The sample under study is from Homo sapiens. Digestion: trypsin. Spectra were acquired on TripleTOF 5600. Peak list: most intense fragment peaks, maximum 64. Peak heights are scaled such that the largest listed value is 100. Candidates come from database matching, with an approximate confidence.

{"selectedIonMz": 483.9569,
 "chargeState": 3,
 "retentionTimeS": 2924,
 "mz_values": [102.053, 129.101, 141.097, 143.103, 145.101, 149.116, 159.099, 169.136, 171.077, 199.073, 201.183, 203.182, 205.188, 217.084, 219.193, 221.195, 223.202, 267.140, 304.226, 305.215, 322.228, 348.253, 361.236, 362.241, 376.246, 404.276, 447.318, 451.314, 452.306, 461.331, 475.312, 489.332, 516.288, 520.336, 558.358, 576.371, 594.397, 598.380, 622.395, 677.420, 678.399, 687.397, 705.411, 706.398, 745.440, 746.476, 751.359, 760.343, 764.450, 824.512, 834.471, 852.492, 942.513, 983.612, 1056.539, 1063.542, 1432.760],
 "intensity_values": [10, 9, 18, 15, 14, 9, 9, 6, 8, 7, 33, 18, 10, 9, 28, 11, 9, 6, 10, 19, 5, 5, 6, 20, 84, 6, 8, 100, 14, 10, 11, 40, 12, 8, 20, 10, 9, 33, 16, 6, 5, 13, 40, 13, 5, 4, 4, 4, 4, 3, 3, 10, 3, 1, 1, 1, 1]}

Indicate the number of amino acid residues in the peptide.
The peptide is 7 residues long.

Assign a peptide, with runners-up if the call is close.
#1 [iTRAQ8plex]-ALSEFFK[iTRAQ8plex], probability 99%

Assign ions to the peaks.
y1 (451.314); y2 (598.380); b1 (376.246); b2 (489.332); b3 (576.371); b4 (705.411); b5 (852.492); b3-H2O (558.358); b4-H2O (687.397); b5-H2O (834.471); a1 (348.253); a2 (461.331); immonium E (102.053)

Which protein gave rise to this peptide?
Isoform 8 of Filamin-B (FLNB, O75369-8), residues 1478 to 1484.

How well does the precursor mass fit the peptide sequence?
Error 0.0 ppm vs. calculated m/z 483.9569.